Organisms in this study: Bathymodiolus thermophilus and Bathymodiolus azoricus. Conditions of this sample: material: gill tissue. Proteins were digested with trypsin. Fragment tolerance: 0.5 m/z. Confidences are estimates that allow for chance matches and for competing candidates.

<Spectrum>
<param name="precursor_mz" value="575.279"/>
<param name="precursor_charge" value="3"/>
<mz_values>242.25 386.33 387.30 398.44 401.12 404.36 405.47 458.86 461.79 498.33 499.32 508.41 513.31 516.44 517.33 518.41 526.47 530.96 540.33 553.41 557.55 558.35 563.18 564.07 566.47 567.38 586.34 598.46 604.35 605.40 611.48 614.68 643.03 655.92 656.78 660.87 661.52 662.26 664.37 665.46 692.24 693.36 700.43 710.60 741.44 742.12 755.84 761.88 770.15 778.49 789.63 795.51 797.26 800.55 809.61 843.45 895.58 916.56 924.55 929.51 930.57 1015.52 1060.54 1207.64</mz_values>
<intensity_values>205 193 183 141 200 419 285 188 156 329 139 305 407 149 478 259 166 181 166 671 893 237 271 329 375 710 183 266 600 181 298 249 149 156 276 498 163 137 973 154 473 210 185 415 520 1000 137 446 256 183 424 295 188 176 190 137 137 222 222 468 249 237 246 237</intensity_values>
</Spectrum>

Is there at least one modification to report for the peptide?
Negative.

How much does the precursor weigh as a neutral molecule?
From (m/z − 1.00728) × 3 we get 1722.815 Da.

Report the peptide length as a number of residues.
A total of 15 residues.

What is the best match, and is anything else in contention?
QGDIVSAEEMFLQEK
Confidence: 99%

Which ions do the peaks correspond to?
404.36 -> y(3), 517.33 -> y(4), 664.37 -> y(5), 795.51 -> y(6), 398.44 -> y(6) 2+, 924.55 -> y(7), 563.18 -> y(9) 2+, 655.92 -> y(11) 2+, 770.15 -> y(13) 2+, 513.31 -> b(5), 800.55 -> b(8), 929.51 -> b(9), 1060.54 -> b(10), 530.96 -> b(10) 2+, 1207.64 -> b(11), 604.35 -> b(11) 2+, 660.87 -> b(12) 2+, 789.63 -> b(14) 2+, 386.33 -> y(3)-H2O or a(4), 665.46 -> y(5) isotope, 930.57 -> b(9) isotope

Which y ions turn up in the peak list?
y3, y4, y5, y6, y7, y9, y11 and y13.

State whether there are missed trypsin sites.
No, none.